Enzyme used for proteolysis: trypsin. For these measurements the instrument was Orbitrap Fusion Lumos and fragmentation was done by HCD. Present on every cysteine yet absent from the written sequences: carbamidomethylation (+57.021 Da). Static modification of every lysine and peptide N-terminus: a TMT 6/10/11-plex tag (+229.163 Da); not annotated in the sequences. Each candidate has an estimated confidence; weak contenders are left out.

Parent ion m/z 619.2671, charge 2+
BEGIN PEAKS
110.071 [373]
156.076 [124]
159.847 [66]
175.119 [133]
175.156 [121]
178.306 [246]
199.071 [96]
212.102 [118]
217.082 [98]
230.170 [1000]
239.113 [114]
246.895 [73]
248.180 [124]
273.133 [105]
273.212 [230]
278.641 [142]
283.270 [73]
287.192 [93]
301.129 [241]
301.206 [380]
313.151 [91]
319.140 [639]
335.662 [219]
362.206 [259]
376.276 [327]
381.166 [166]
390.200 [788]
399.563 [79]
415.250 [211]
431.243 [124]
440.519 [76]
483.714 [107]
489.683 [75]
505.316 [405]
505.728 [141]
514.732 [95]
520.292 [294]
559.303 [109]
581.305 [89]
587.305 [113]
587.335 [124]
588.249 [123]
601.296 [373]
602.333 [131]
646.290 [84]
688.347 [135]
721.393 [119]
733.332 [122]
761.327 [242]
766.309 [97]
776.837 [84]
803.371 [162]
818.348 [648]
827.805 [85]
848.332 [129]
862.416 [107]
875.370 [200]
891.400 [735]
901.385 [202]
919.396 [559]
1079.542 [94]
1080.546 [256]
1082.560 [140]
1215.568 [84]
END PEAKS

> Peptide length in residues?
Length: 8 residues.

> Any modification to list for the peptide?
Nope.

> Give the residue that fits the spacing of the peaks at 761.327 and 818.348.
Subtraction gives 57.021, which matches the residue mass of glycine (G) (57.021).

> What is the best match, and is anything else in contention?
CPNCGTHY
Probability: 0.95

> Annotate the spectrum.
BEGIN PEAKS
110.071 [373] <imm. H>
156.076 [124] <unknown>
159.847 [66] <unknown>
175.119 [133] <unknown>
175.156 [121] <unknown>
178.306 [246] <unknown>
199.071 [96] <unknown>
212.102 [118] <unknown>
217.082 [98] <unknown>
230.170 [1000] <cleaved tag>
239.113 [114] <unknown>
246.895 [73] <unknown>
248.180 [124] <unknown>
273.133 [105] <unknown>
273.212 [230] <unknown>
278.641 [142] <unknown>
283.270 [73] <unknown>
287.192 [93] <unknown>
301.129 [241] <y2-H2O>
301.206 [380] <unknown>
313.151 [91] <unknown>
319.140 [639] <y2>
335.662 [219] <unknown>
362.206 [259] <a1>
376.276 [327] <unknown>
381.166 [166] <unknown>
390.200 [788] <b1>
399.563 [79] <unknown>
415.250 [211] <unknown>
431.243 [124] <unknown>
440.519 [76] <unknown>
483.714 [107] <unknown>
489.683 [75] <unknown>
505.316 [405] <unknown>
505.728 [141] <unknown>
514.732 [95] <unknown>
520.292 [294] <unknown>
559.303 [109] <unknown>
581.305 [89] <unknown>
587.305 [113] <unknown>
587.335 [124] <unknown>
588.249 [123] <unknown>
601.296 [373] <b3>
602.333 [131] <unknown>
646.290 [84] <unknown>
688.347 [135] <unknown>
721.393 [119] <unknown>
733.332 [122] <a4>
761.327 [242] <b4>
766.309 [97] <unknown>
776.837 [84] <unknown>
803.371 [162] <unknown>
818.348 [648] <b5>
827.805 [85] <unknown>
848.332 [129] <y7>
862.416 [107] <unknown>
875.370 [200] <unknown>
891.400 [735] <a6>
901.385 [202] <b6-H2O>
919.396 [559] <b6>
1079.542 [94] <unknown>
1080.546 [256] <unknown>
1082.560 [140] <unknown>
1215.568 [84] <unknown>
END PEAKS